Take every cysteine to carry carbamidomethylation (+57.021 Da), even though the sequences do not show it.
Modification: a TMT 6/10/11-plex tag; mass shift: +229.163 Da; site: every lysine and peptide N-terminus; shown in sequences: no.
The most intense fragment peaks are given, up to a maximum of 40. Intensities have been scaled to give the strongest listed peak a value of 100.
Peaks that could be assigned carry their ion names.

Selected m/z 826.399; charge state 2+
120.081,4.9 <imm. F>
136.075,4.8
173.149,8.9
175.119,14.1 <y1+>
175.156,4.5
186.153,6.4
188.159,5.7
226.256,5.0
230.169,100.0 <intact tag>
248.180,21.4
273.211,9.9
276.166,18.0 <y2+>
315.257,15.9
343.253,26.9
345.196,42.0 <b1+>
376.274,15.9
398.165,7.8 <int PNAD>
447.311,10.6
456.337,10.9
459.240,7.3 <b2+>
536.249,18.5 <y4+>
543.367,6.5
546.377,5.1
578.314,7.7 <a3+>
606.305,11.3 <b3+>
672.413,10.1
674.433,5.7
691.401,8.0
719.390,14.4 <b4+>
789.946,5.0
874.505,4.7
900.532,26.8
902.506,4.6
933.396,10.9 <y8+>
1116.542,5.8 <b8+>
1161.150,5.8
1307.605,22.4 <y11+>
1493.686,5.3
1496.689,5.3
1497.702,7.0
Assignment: N(+0.98)NFLPNADMETR (near certain)
Intensity explained: 54%
Cleavages seen: 7 of 11
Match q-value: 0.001
Residues the ladder does not order: P5-D8, M9-E10

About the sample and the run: Sample source (organism): Homo sapiens. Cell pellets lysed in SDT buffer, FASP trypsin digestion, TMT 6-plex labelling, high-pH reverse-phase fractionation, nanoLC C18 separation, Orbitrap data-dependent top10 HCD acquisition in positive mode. Conditions of this sample: strain: SaOS-2; material: osteosarcoma cells; tmt mix: MST4 overexpression and empty vector control, three replicates each. The peptides result from digestion with trypsin. The spectra come from Orbitrap Fusion, and fragmentation was by HCD.